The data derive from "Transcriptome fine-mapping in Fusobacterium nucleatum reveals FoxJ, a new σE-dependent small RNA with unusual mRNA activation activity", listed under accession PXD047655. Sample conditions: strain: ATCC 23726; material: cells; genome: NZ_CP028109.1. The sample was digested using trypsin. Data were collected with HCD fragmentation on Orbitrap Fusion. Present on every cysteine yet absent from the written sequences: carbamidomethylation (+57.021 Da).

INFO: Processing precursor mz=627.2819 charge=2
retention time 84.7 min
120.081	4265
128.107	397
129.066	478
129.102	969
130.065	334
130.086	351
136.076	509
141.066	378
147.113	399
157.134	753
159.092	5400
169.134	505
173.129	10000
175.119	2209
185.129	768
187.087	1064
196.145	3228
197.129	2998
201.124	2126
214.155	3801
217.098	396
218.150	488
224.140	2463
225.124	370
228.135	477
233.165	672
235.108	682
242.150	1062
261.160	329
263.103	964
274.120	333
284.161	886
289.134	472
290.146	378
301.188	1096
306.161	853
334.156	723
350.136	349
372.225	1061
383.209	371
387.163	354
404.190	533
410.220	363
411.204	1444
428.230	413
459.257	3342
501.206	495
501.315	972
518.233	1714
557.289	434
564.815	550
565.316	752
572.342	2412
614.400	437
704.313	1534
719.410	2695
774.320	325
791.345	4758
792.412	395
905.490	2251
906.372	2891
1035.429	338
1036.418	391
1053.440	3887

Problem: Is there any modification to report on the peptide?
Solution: None.

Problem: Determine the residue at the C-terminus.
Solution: Arginine, symbol R.

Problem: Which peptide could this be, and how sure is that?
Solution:
  SIFDSWNNDR: almost certain, 99%

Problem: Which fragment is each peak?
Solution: immonium F at 120.08; immonium W at 159.09; a2 at 173.13; y1 at 175.12; b2 at 201.12; internal IF-CO at 233.17; internal FD-CO at 235.11; internal IF at 261.16; internal FD at 263.10; internal SW at 274.12; y2 at 290.15; internal FDS at 350.14; y3-NH3 at 387.16; y3 at 404.19; y4-NH3 at 501.21; y4 at 518.23; y5 at 704.31; y6-NH3 at 774.32; y6 at 791.35; y7 at 906.37; y8-H2O at 1035.43; y8-NH3 at 1036.42; y8 at 1053.44

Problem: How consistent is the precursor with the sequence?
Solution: Calculated m/z: 627.2809; error: +1.6 ppm.